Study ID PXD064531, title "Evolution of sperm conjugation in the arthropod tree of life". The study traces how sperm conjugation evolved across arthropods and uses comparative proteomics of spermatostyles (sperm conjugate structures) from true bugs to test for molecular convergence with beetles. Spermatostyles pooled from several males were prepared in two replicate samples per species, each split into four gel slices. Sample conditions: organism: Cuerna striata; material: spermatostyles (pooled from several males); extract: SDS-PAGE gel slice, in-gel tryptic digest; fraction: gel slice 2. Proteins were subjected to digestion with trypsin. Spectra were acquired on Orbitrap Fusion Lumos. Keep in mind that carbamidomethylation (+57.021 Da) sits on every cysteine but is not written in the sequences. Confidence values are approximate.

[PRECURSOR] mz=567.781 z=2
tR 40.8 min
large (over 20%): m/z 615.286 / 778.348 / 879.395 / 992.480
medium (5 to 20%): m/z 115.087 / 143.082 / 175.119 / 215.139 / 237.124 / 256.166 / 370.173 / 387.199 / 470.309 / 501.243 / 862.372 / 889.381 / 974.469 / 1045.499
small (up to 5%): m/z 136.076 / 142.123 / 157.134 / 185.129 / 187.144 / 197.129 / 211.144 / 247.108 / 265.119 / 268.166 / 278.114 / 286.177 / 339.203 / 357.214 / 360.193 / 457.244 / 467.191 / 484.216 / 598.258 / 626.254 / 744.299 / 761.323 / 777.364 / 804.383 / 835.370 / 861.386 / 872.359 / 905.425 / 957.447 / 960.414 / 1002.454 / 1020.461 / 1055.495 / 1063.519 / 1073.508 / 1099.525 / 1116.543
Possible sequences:
* AALTYNNPDR [99%]
Mods: none; Calculated monoisotopic mass: 1133.5465 Da; Bonds covered: 8 of 9; Source protein: Uncharacterized protein (g.24733, A0A1B6GIP3); Location: 209-218; Measured neutral mass: 1133.547 Da
Ions assigned: a(2) at 115.087 | Imm-Y at 136.076 | b(2) at 143.082 | internal-AL-CO at 157.134 | y(1) at 175.119 | internal-AL at 185.129 | internal-LT-CO at 187.144 | internal-LT-H2O at 197.129 | internal-LT at 215.139 | internal-TY-CO at 237.124 | internal-TY-H2O at 247.108 | b(3) at 256.166 | internal-TY at 265.119 | internal-ALT-H2O at 268.166 | internal-YN at 278.114 | internal-ALT at 286.177 | b(4)-H2O at 339.203 | b(4) at 357.214 | y(3)-NH3 at 370.173 | y(3) at 387.199 | y(4)-NH3 at 484.216 | y(4) at 501.243 | y(5)-NH3 at 598.258 | y(5) at 615.286 | y(6)-NH3 at 761.323 | y(6) at 778.348 | y(7)-H2O at 861.386 | y(7)-NH3 at 862.372 | y(7) at 879.395 | y(8)-H2O at 974.469 | y(8) at 992.480 | y(9)-H2O at 1045.499 | y(9) at 1063.519